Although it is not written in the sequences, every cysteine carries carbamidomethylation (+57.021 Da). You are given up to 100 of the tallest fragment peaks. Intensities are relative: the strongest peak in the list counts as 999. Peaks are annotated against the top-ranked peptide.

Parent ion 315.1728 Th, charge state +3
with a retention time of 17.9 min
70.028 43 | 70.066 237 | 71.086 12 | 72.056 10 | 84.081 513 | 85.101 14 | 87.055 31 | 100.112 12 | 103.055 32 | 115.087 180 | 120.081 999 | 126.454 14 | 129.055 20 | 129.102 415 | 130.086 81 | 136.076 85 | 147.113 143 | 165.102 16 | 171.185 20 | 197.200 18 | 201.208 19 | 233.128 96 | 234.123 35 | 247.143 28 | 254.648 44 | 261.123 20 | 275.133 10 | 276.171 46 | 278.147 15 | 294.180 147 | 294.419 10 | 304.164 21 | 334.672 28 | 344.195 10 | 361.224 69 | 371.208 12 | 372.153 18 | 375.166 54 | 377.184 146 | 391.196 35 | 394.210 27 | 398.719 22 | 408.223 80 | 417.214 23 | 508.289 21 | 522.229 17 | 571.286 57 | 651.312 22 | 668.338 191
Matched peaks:
147.113 → y1 +K
294.180 → y2 +F
408.223 → y3 +N
571.286 → y4 +Y
668.338 → y5 +P
334.672 → y5^2+
398.719 → y6^2+ +K
276.171 → b2 +FK
129.102 → y1-H2O
130.086 → y1-NH3
391.196 → y3-NH3
651.312 → y5-NH3
233.128 → internal PY-CO
261.123 → internal PY
375.166 → internal PYN
522.229 → internal PYNF
70.066 → immonium P
84.081 → immonium K-NH3
87.055 → immonium N
120.081 → immonium F
136.076 → immonium Y
Possible peptides: {"FKPYNFK": 0.99}
Mods: none; Mass error: +0.2 ppm; Explained intensity: 79%; Bond coverage: 6 of 6; Protein: Phenylalanine--tRNA ligase alpha subunit (SMACR_09396, A0A8S8ZH54); Order not fixed by the main ion series: none

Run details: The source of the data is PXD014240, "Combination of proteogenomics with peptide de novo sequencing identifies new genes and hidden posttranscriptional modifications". Biological source: Sordaria macrospora. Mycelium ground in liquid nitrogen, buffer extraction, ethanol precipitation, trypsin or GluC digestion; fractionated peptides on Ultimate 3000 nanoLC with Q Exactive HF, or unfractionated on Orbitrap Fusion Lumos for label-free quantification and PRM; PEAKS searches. Sample details: strain: R19027 (wild type); genotype: wild type; genome: PRJNA391581; material: mycelium; time: 7 days; medium: BMM liquid medium; method: trypsin digestion, pH 8. Enzyme: trypsin.